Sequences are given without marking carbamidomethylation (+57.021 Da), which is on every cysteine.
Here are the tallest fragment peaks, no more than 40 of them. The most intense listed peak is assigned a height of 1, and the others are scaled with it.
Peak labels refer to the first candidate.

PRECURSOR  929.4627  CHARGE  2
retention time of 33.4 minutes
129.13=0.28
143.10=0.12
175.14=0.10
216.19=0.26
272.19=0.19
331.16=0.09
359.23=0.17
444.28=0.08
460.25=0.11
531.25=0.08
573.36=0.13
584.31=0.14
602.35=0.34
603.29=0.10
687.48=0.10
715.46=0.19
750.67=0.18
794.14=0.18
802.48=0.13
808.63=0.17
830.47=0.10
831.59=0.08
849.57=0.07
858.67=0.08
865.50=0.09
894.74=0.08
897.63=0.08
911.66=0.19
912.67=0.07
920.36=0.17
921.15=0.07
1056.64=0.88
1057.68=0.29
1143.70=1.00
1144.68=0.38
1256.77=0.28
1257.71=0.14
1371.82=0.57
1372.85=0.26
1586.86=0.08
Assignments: 175.14 = y1+, 460.25 = y4+, 573.36 = y5+, 830.47 = y7+, 1056.64 = y9+, 1143.70 = y10+, 1256.77 = y11+, 1371.82 = y12+, 858.67 = y15++, 143.10 = b2+, 602.35 = b6+, 715.46 = b7+, 802.48 = b8+, 849.57 = y15-H2O++, 584.31 = b6-H2O+, 331.16 = a4+, 687.48 = a7+, 272.19 = b3+ or y2+, 359.23 = b4+ or y3+, 750.67 = y13++ or b14++, 794.14 = y14++ or b15++, 920.36 = parent-H2O++, 603.29 = b6+ 13C, 1057.68 = y9+ 13C, 1144.68 = y10+ 13C, 1257.71 = y11+ 13C, 1372.85 = y12+ 13C
Peptide: AAESKDISPEQELTSPR
Assignment confidence: 0.99
Mods: none; Formula: C77H128N22O31; Calculated monoisotopic mass: 1856.9116 Da; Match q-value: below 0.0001

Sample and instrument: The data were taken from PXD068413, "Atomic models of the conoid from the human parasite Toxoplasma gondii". The sample under study is from Toxoplasma gondii. The protein sample was treated with trypsin for digestion. These spectra were measured on Orbitrap Eclipse. The fragment scans are low resolution (about ±0.5 m/z).